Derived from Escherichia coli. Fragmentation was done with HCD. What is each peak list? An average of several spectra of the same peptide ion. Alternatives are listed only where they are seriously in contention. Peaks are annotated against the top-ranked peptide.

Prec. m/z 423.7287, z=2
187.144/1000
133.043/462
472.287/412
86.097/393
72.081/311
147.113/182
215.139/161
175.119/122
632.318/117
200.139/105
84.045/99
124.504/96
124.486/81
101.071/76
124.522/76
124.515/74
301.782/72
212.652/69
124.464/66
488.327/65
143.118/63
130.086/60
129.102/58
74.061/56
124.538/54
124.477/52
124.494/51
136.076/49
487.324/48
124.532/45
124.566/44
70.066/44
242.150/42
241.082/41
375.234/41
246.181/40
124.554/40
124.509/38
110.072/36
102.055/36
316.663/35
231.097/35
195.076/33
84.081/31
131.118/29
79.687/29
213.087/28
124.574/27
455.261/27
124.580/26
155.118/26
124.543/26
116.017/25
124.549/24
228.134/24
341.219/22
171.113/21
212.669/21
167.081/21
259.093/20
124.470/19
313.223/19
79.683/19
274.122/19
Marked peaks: 187.144 a2, 133.043 Imm-C(cam), 472.287 y4, 86.097 Imm-L/I, 215.139 b2, 175.119 y1, 632.318 y5, 74.061 a1, 70.066 Imm-P, 375.234 y3, 316.663 y5++, 455.261 y4-NH3, 228.134 y4-NH3++, 274.122 int LC[+57.0215]
ID: TLC[+57.0215]PSLR, probability 99%
Modified residues: carbamidomethylation on C3 | Molecular formula: C35H63N11O11S | Theoretical neutral mass: 845.4429 Da | Matched intensity: 52% | Organism: Escherichia coli | Stretches of unproven order: T1-L2, S5-L6